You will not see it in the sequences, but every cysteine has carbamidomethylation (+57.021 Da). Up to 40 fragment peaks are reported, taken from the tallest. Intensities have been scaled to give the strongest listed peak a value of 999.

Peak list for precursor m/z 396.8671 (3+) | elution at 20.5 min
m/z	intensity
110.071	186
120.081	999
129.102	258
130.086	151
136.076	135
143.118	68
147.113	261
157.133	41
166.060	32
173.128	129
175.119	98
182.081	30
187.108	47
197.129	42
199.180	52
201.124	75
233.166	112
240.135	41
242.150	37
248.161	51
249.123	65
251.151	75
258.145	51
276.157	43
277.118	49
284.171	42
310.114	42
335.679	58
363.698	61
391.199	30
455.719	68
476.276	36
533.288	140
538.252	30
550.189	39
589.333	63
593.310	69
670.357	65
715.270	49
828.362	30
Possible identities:
  IFEEHGDLTK: 99%
Modified residues: none | Mass error: -2.3 ppm | Share of listed intensity explained: 68% | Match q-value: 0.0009 | Protein: Serpin A12 (SERPINA12, Q8IW75) | Species: Homo sapiens | Order taken from the database: F2-E4
Marked peaks: imm. H 110.071; imm. F 120.081; y1-H2O 129.102; y1-NH3 130.086; y1 147.113; a2 233.166; y2 248.161; internal-FE-CO 249.123; y5-H2O^2 258.145; internal-FE 277.118; internal-HGD 310.114; y6^2 335.679; precursor-NH3^3 391.199; y8-H2O^2 455.719; y4 476.276; y5 533.288; y9^2 538.252; y6 670.357; b7 828.362

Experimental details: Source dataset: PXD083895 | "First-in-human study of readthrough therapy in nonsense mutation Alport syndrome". organism=Homo sapiens. Sample details: material: laser-microdissected glomeruli from FFPE kidney biopsy. The protease here was trypsin. Instrument: Orbitrap Fusion Lumos (fragmentation by HCD).